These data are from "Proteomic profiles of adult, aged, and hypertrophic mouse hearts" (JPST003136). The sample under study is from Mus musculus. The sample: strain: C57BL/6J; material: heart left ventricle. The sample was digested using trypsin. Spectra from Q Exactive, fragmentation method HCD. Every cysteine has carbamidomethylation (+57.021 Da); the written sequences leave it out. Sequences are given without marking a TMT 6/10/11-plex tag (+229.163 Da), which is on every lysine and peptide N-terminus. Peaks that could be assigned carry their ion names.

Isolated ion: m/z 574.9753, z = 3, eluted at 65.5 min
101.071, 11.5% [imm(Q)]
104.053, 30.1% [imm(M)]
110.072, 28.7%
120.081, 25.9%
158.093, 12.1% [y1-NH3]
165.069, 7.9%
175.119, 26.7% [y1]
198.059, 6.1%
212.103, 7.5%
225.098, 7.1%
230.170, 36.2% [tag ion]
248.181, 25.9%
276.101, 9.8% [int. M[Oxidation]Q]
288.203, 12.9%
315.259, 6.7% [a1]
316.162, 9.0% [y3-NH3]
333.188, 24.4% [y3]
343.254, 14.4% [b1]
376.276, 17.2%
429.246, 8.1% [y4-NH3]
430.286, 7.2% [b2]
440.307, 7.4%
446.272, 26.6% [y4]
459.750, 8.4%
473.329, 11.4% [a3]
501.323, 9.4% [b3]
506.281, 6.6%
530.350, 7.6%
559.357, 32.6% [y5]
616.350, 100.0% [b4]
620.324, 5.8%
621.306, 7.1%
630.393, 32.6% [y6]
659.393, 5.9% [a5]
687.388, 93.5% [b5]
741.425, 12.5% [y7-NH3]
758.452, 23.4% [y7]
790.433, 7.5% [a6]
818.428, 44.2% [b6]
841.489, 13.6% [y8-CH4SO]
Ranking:
- ISADAMM[Oxidation]QALLGTR (confidence 0.98)
Modifications: oxidation on M7
Monoisotopic mass: 1721.9007 Da
Precursor error: +1.9 ppm
Backbone bonds with an ion: 12 of 13
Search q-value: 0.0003
From protein: Troponin I, cardiac muscle (Tnni3, P48787)
Position in protein: 150-163
Species: Mus musculus
Order not fixed by the main ion series: G12-T13